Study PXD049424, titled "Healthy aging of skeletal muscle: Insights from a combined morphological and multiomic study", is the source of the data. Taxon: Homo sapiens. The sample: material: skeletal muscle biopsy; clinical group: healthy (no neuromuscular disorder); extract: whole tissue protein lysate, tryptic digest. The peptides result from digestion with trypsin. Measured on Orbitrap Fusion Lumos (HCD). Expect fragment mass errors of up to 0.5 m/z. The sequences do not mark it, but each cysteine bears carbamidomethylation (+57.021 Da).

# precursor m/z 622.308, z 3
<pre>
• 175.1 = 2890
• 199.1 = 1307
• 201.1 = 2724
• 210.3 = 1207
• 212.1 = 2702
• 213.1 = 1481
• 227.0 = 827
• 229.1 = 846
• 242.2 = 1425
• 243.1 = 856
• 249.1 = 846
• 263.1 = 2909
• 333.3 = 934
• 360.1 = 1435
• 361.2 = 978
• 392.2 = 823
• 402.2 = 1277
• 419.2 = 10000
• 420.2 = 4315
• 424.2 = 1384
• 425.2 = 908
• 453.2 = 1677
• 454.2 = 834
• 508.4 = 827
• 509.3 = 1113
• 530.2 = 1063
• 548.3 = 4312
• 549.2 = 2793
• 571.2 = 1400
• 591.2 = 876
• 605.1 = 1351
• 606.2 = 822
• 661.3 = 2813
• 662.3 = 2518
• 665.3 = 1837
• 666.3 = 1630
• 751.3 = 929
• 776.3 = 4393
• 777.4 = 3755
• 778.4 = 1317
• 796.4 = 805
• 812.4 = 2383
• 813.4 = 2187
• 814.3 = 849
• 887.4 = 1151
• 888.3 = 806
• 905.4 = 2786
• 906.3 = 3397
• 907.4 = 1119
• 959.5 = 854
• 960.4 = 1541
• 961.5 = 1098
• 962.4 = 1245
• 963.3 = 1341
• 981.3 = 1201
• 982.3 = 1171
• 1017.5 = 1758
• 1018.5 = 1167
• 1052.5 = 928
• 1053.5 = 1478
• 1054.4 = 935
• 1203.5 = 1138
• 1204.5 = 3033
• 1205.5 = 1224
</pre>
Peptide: KIPN(deam)PDFFEDLEPFR - 90%
Modifications: deamidation on N4
Formula: C88H125N19O26
Share of listed intensity explained: 39%
Bonds covered: 8 of 14
Protein match: Calnexin (CANX, P27824)
Protein positions: 401-415
Order taken from the database: K1-I2, P3-F7, P13-F14
Peaks accounted for: 175.1 y1; 210.3 y3^2; 242.2 b2; 402.2 y3-17; 419.2 y3; 453.2 y7^2; 530.2 y4-18; 548.3 y4; 661.3 y5; 776.3 y6; 812.4 y13^2; 905.4 y7; 960.4 b8; 961.5 b8 iso1; 1052.5 y8; 1204.5 b10; 1205.5 b10 iso1